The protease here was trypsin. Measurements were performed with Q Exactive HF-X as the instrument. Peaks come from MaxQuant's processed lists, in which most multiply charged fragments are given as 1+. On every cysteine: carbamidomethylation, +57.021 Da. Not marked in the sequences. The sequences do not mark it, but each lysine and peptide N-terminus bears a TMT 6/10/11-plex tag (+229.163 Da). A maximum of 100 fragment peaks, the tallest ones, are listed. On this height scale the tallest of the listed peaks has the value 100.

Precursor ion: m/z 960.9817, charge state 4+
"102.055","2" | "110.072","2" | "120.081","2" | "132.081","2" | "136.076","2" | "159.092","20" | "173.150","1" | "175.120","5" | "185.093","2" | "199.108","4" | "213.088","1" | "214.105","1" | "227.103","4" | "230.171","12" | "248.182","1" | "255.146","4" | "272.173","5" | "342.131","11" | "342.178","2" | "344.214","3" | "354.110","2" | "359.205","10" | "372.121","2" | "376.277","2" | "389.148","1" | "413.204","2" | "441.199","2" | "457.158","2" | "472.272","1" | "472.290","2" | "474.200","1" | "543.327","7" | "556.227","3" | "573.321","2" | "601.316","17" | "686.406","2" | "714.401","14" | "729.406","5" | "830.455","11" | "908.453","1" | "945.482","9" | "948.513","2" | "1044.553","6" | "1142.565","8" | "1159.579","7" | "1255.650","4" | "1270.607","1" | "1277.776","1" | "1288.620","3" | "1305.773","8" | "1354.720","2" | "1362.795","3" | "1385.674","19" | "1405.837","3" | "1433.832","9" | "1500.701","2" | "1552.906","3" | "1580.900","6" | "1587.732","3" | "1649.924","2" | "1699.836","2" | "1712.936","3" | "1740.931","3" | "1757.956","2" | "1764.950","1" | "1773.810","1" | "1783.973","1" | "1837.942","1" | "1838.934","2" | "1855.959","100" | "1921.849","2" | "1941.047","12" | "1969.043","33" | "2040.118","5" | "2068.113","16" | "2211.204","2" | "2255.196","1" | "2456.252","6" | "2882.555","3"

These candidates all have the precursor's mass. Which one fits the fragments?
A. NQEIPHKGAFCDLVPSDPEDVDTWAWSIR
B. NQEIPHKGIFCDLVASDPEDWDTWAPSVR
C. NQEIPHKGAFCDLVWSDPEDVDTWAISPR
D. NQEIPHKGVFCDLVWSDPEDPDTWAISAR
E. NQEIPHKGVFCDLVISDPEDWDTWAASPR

NQEIPHKGAFCDLVWSDPEDVDTWAISPR, option C.

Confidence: 99%
Fragment annotation: 102.06 Imm-E | 110.07 Imm-H | 120.08 Imm-F | 159.09 Imm-W | 175.12 y_1 | 185.09 int SP | 199.11 int PE-CO | 213.09 int DP | 227.10 int PE | 230.17 tag ion | 255.15 y_2-NH3 | 272.17 y_2 | 342.13 int DPE | 342.18 y_3-NH3 | 344.21 b_1 | 359.21 y_3 | 389.15 int CDL | 441.20 int PEDV | 457.16 int DPED | 472.27 b_2 | 472.29 y_4 | 474.20 int DTWA | 543.33 y_5 | 556.23 int PEDVD | 573.32 a_3 | 601.32 b_3 | 686.41 a_4 | 714.40 b_4 | 729.41 y_6 | 830.46 y_7 | 945.48 y_8 | 948.51 b_6 | 1044.55 y_9 | 1159.58 y_10 | 1270.61 y_11-H2O | 1277.78 a_7 | 1288.62 y_11 | 1305.77 b_7 | 1362.80 b_8 | 1385.67 y_12 | 1405.84 a_9 | 1433.83 b_9 | 1500.70 y_13 | 1552.91 a_10 | 1580.90 b_10 | 1587.73 y_14 | 1712.94 a_11 | 1740.93 b_11 | 1773.81 y_15 | 1837.94 b_12-H2O | 1838.93 b_12-NH3 | 1855.96 b_12 | 1941.05 a_13 | 1969.04 b_13 | 2040.12 a_14 | 2068.11 b_14 | 2456.25 b_17